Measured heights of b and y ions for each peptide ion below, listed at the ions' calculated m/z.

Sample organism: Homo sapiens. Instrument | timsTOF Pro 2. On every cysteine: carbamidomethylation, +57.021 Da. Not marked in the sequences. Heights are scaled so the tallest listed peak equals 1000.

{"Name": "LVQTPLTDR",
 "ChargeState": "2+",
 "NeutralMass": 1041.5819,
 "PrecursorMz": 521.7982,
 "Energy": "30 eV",
 "msms": [[290.146, 64, "y2"], [341.218, 158, "b3"], [391.194, 38, "y3"], [442.266, 61, "b4"], [504.278, 71, "y4"], [601.330, 1000, "y5"], [702.378, 650, "y6"], [830.437, 791, "y7"], [929.505, 103, "y8"]]}

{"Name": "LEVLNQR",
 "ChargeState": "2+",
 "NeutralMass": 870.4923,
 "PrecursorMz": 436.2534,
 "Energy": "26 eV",
 "msms": [[243.134, 122, "b2"], [303.178, 27, "y2"], [342.202, 143, "b3"], [417.220, 119, "y3"], [530.305, 258, "y4"], [569.329, 45, "b5"], [629.373, 1000, "y5"], [758.416, 383, "y6"]]}

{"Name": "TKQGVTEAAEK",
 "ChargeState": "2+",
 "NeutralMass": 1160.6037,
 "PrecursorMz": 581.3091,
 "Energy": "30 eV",
 "msms": [[230.150, 146, "b2"], [276.155, 77, "y2"], [347.193, 72, "y3"], [358.208, 266, "b3"], [418.230, 117, "y4"], [514.298, 69, "b5"], [547.272, 152, "y5"], [615.346, 99, "b6"], [648.320, 368, "y6"], [744.389, 93, "b7"], [747.388, 169, "y7"], [804.410, 625, "y8"], [815.426, 100, "b8"], [886.463, 111, "b9"], [932.468, 1000, "y9"], [1015.505, 55, "b10"]]}

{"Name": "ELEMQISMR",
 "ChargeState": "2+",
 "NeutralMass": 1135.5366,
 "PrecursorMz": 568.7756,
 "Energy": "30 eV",
 "msms": [[243.134, 270, "b2"], [306.159, 196, "y2"], [372.177, 129, "b3"], [393.191, 368, "y3"], [503.217, 229, "b4"], [506.276, 730, "y4"], [631.276, 111, "b5"], [634.334, 1000, "y5"], [744.360, 161, "b6"], [765.375, 556, "y6"], [894.417, 538, "y7"], [962.432, 102, "b8"], [1007.501, 155, "y8"]]}

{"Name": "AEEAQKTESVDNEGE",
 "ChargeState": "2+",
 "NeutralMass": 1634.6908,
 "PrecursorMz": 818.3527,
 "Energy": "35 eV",
 "msms": [[330.130, 140, "b3"], [401.167, 398, "b4"], [448.167, 195, "y4"], [529.225, 123, "b5"], [563.194, 1000, "y5"], [657.320, 174, "b6"], [662.263, 335, "y6"], [749.295, 305, "y7"], [758.368, 42, "b7"], [878.337, 216, "y8"], [887.411, 199, "b8"], [974.443, 93, "b9"], [979.385, 191, "y9"], [1073.511, 288, "b10"], [1107.480, 233, "y10"], [1188.538, 59, "b11"], [1235.539, 199, "y11"], [1302.581, 174, "b12"], [1306.576, 106, "y12"], [1431.623, 182, "b13"], [1435.618, 42, "y13"]]}

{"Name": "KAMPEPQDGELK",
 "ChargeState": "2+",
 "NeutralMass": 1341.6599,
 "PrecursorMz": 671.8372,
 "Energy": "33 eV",
 "msms": [[331.180, 825, "b3"], [446.261, 1000, "y4"], [557.275, 386, "b5"], [561.288, 982, "y5"], [654.328, 807, "b6"], [689.346, 526, "y6"], [786.399, 772, "y7"], [897.413, 509, "b8"], [915.442, 947, "y8"], [1012.495, 930, "y9"], [1083.478, 807, "b10"], [1143.535, 526, "y10"], [1214.572, 649, "y11"]]}

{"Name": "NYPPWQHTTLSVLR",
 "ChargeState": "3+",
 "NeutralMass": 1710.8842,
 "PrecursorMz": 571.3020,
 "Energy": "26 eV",
 "msms": [[278.114, 299, "b2"], [375.166, 190, "b3"], [387.271, 120, "y3"], [462.212, 131, "b7^2"], [474.303, 103, "y4"], [587.388, 140, "y5"], [620.844, 254, "y10^2"], [669.370, 715, "y11^2"], [688.435, 109, "y6"], [717.896, 1000, "y12^2"], [789.483, 310, "y7"], [799.428, 142, "y13^2"], [926.542, 103, "y8"], [1054.600, 64, "y9"]]}

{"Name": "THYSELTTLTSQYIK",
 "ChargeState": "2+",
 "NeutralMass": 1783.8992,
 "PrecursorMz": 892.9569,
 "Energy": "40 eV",
 "msms": [[239.114, 790, "b2"], [489.209, 1000, "b4"], [731.336, 211, "b6"], [852.483, 221, "y7"], [1046.515, 242, "b9"], [1054.578, 537, "y9"], [1147.563, 495, "b10"]]}

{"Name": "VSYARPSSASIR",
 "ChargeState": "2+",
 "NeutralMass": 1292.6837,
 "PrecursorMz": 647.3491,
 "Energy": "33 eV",
 "msms": [[375.235, 686, "y3"], [421.208, 1000, "b4"], [446.272, 832, "y4"], [533.304, 843, "y5"], [577.309, 753, "b5"], [717.389, 753, "y7"], [873.490, 618, "y8"], [919.463, 461, "b9"], [1006.495, 416, "b10"], [1107.591, 506, "y10"]]}

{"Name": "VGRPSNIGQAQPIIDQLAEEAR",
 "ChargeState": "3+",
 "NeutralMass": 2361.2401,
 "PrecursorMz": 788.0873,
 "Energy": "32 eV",
 "msms": [[246.156, 193, "y2"], [313.198, 267, "b3"], [375.199, 81, "y3"], [455.249, 330, "b9^2"], [490.767, 260, "b10^2"], [504.241, 305, "y4"], [522.770, 253, "y9^2"], [554.797, 688, "b11^2"], [575.278, 228, "y5"], [603.323, 256, "b12^2"], [611.326, 105, "b6"], [627.838, 1000, "y11^2"], [659.865, 182, "b13^2"], [688.362, 151, "y6"], [691.867, 172, "y12^2"], [716.407, 35, "b14^2"], [724.410, 463, "b7"], [727.386, 140, "y13^2"], [773.920, 179, "b15^2"], [781.432, 186, "b8"], [791.415, 291, "y14^2"], [816.421, 77, "y7"], [819.926, 295, "y15^2"], [837.950, 203, "b16^2"], [894.492, 239, "b17^2"], [909.490, 544, "b9"], [930.010, 284, "b18^2"], [931.448, 597, "y8"], [933.489, 49, "y17^2"], [980.527, 305, "b10"], [1025.532, 175, "y19^2"], [1044.532, 260, "y9"], [1059.053, 84, "b20^2"], [1094.572, 49, "b21^2"], [1103.582, 151, "y20^2"], [1108.586, 211, "b11"], [1157.616, 147, "y10"], [1254.669, 281, "y11"], [1318.723, 84, "b13"], [1382.727, 151, "y12"]]}

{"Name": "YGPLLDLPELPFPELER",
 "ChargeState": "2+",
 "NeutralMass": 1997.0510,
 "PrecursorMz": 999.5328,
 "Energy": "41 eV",
 "msms": [[221.092, 505, "b2"], [417.246, 434, "y3"], [544.313, 344, "b5"], [643.341, 475, "y5"], [659.340, 404, "b6"], [772.424, 727, "b7"], [887.462, 404, "y7"], [998.519, 434, "b9"], [1000.546, 1000, "y8"], [1111.603, 323, "b10"], [1129.589, 121, "y9"], [1226.642, 131, "y10"], [1339.726, 374, "y11"], [1355.725, 344, "b12"], [1454.753, 414, "y12"], [1567.837, 293, "y13"]]}